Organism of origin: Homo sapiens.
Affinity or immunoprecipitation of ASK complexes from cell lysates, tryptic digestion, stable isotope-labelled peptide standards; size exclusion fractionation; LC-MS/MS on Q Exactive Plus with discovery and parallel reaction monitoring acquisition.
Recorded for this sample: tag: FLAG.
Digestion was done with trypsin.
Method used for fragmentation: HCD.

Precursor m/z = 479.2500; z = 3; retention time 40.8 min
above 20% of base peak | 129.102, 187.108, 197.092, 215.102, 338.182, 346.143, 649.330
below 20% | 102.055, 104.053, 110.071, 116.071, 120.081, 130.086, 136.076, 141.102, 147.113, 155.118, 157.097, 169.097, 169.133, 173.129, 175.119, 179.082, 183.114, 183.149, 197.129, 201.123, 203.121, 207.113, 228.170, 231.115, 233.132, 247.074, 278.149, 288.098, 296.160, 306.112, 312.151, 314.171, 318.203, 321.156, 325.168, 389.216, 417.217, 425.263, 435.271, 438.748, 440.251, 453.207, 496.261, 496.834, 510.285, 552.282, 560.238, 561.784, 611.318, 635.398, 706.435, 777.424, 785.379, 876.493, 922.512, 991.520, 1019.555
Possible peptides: {"(ac)-ATVMDVKPVDYR": "very high, 99%"}
Chemical formula: C63H102N16O20S | Calculated monoisotopic mass: 1434.7177 Da | Precursor mass error: +7.3 ppm | Intensity explained: 63% | Protein: Replication protein A 70 kDa DNA-binding subunit (RPA1, P27694) | Observed mass: 1434.728 Da | Order taken from the database: A1-T2
Annotation: Imm-M = 104.053, Imm-Y = 136.076, PV-CO internal = 169.133, TV-CO internal = 173.129, y1 = 175.119, TV-H2O internal = 183.114, a2 = 187.108, b2-H2O = 197.092, PV internal = 197.129, TV internal = 201.123, VM-CO internal = 203.121, b2 = 215.102, VK internal = 228.170, VM internal = 231.115, MD internal = 247.074, b3-H2O = 296.160, b3 = 314.171, y2-NH3 = 321.156, y5++ = 325.168, y2 = 338.182, VMD internal = 346.143, y6++ = 389.216, y7++ = 438.748, DVKP internal = 440.251, y3 = 453.207, y8++ = 496.261, y4 = 552.282, b5 = 560.238, y9++ = 561.784, y10++ = 611.318, y5 = 649.330, y6 = 777.424, y7 = 876.493, y8 = 991.520
Looks chimeric with: GTM(ox)IPSEAPLLHR, charge 3, m/z 479.92; its peaks: b3 = 306.112, y3 = 425.263, y5 = 635.398, y6 = 706.435, y8 = 922.512